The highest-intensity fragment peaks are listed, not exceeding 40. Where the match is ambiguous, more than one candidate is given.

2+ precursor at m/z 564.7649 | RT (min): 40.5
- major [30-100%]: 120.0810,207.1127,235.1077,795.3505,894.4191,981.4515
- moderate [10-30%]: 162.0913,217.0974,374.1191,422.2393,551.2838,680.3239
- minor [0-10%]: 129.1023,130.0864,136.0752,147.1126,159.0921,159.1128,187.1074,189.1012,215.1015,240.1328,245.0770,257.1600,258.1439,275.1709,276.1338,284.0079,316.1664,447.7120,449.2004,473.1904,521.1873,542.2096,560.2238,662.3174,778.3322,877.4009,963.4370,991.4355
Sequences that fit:
* FSVDEEFQK [99%]
Mods: none
Elemental formula: C51H73N11O18
Theoretical neutral mass: 1127.5135 Da
Mass error: +1.5 ppm
Matched intensity: 92%
Bond coverage: 8 of 8
Protein match: Transcription initiation factor IIE subunit beta (GTF2E2, P29084)
Organism: Homo sapiens
Measured neutral mass: 1127.515 Da
Order taken from the database: none
Ion assignments: 120.0810 is imm. F, 129.1023 is y1-H2O+, 130.0864 is y1-NH3+, 147.1126 is y1+, 159.1128 is internal SV-CO, 187.1074 is internal SV, 207.1127 is a2+, 215.1015 is internal VD, 217.0974 is b2-H2O+, 235.1077 is b2+, 245.0770 is internal DE, 257.1600 is y2-H2O+, 258.1439 is y2-NH3+, 275.1709 is y2+, 276.1338 is internal FQ, 316.1664 is b3-H2O+, 374.1191 is internal DEE, 422.2393 is y3+, 447.7120 is y7++, 449.2004 is b4+, 473.1904 is internal VDEE, 521.1873 is internal DEEF, 551.2838 is y4+, 662.3174 is y5-H2O+, 680.3239 is y5+, 795.3505 is y6+, 877.4009 is y7-NH3+, 894.4191 is y7+, 963.4370 is y8-H2O+, 981.4515 is y8+

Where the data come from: Source species: Homo sapiens. Peptides were fragmented with HCD.